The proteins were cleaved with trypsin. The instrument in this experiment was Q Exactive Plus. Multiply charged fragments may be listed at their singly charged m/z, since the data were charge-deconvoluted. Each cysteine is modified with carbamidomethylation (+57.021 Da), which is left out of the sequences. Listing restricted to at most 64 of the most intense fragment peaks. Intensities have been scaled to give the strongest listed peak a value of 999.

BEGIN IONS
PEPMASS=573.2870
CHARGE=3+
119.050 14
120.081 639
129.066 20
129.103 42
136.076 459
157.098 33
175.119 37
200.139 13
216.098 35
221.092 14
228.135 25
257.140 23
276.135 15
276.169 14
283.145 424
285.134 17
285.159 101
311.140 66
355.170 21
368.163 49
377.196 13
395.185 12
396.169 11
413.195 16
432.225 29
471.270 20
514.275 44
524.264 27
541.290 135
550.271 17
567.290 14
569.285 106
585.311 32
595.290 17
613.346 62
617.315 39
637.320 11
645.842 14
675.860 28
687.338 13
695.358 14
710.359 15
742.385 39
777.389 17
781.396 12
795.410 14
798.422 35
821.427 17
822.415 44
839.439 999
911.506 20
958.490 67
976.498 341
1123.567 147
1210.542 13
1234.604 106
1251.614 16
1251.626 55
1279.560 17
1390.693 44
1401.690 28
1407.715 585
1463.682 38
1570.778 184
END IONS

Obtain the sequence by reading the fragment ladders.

The 3+ precursor at m/z 573.2870 corresponds to a neutral mass of 1716.839 Da.

y series | from C-terminus | start H2O + H+ (19.018):
y1 175.119: +156.101 = R
y2 276.169: +101.050 = T
y4 514.275: +238.106 = a gap (could be H + T, in either order)
y5 613.346: +99.071 = V
y6 742.385: +129.039 = E
y7 839.439: +97.054 = P
y8 976.498: +137.059 = H
y9 1123.567: +147.069 = F
y10 1251.626: +128.059 = Q
y(n) 1407.715: +156.089 = a gap (could be R, or G + V, in either order)
y(n) 1570.778: +163.063 = Y
Mass difference, last y ion to MH+: 147.07 = F

b series, N-terminal residue first, counted from a proton (1.007):
b2 311.140: +310.133 = a gap (could be F + Y, in either order)
b3 368.163: +57.023 = G
b5 595.290: +227.127 = a gap (could be A + R, or L/I + N, or Q + V, in either order)

b 368.163 plus y 1251.626 differs from the neutral mass plus two protons by 99.06 = V

Result: FYGVQFHPEV[238.106 Da]TR, incomplete where a mass is shown.

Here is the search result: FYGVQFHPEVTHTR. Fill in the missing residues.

Gap 238.106 -> TH (238.107)
Total: 1716.837 Da calculated, 1716.839 Da from the precursor.

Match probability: 99%
Peaks accounted for: 175.119 (y1+ +R); 276.169 (y2+ +T); 514.275 (y4+ +TH); 613.346 (y5+ +V); 742.385 (y6+ +E); 839.439 (y7+ +P); 976.498 (y8+ +H); 1123.567 (y9+ +F); 1251.626 (y10+ +Q); 1407.715 (y12+ +GV); 1570.778 (y13+ +Y); 524.264 (y13+++); 311.140 (b2+ +FY); 368.163 (b3+ +G); 595.290 (b5+ +VQ); 821.427 (y7-H2O+); 822.415 (y7-NH3+); 958.490 (y8-H2O+); 1234.604 (y10-NH3+); 617.315 (y10-H2O++); 1390.693 (y12-NH3+); 695.358 (y12-H2O++); 283.145 (a2+); 567.290 (parent-H2O+++); 129.103 (int GV-CO); 157.098 (int GV); 200.139 (int VQ-CO); 221.092 (int YG); 228.135 (int VQ); 257.140 (int FH-CO); 276.135 (int QF); 285.134 (int FH); 413.195 (int QFH); 432.225 (int GVQF); 120.081 (imm F); 136.076 (imm Y)